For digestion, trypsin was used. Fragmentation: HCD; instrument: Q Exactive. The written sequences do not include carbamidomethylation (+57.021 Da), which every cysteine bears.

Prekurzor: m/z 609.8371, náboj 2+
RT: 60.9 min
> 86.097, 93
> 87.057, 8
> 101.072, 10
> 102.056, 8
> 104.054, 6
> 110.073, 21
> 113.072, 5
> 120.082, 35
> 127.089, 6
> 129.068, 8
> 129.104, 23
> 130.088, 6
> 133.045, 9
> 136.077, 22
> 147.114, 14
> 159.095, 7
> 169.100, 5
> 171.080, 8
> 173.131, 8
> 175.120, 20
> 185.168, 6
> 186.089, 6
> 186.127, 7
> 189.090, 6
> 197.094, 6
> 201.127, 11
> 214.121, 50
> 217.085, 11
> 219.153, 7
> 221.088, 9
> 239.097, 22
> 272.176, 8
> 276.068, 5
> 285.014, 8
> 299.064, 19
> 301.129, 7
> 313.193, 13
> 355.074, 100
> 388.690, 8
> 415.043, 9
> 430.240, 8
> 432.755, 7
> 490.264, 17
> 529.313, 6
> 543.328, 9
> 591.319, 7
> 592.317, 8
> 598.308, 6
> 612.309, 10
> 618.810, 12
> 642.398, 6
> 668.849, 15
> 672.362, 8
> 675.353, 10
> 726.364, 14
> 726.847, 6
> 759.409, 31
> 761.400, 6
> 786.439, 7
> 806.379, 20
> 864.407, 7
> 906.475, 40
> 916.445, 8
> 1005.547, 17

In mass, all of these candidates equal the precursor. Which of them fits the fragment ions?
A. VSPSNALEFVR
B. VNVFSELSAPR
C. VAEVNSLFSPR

Candidate B. b and y ions that find a matching peak: 1 for A, 10 for B and 2 for C.

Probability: 0.99
Fragment ions:
| m/z | ion |
|---|---|
| 175.120 | y1 |
| 272.176 | y2 |
| 430.240 | y4 |
| 543.328 | y5 |
| 672.362 | y6 |
| 759.409 | y7 |
| 906.475 | y8 |
| 1005.547 | y9 |
| 214.121 | b2 |
| 313.193 | b3 |
| 197.094 | b2-NH3 |
| 186.127 | a2 |
| 86.097 | imm. L/I |
| 87.057 | imm. N |
| 102.056 | imm. E |
| 120.082 | imm. F |